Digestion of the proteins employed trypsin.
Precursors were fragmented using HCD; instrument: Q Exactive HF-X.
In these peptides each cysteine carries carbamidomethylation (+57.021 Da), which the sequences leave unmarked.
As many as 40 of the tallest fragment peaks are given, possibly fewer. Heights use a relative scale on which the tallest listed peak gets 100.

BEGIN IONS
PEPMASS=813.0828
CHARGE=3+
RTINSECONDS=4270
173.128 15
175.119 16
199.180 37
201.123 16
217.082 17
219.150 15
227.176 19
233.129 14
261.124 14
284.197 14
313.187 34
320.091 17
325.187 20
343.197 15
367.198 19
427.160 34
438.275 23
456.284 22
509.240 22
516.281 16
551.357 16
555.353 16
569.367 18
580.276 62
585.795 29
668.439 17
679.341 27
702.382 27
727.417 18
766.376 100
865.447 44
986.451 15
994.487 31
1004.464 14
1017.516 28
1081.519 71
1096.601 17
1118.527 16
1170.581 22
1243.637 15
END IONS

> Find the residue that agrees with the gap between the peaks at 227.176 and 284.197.
For a gap of 57.021, the match is glycine (G), with residue mass 57.021.

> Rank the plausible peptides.
1. IIGATIVGAGAGDM(+15.99)ISEVSVAM(+15.99)QSK, confident, 99%

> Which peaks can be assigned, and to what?
509.24 y4, 580.28 y5, 679.34 y6, 766.38 y7, 865.45 y8, 994.49 y9, 1081.52 y10, 227.18 b2, 284.20 b3, 456.28 b5, 569.37 b6, 668.44 b7, 1096.60 b13, 1243.64 b14, 516.28 y5-CH4SO, 702.38 y7-CH4SO, 1017.52 y10-CH4SO, 438.28 b5-H2O, 551.36 b6-H2O, 199.18 a2, 173.13 IS-CO internal, 201.12 IS internal, 217.08 SE internal, 320.09 GDM(+15.99) internal, 343.20 IGAT internal

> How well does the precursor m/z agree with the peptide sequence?
The error is +1.0 ppm, given a calculated m/z of 813.0819.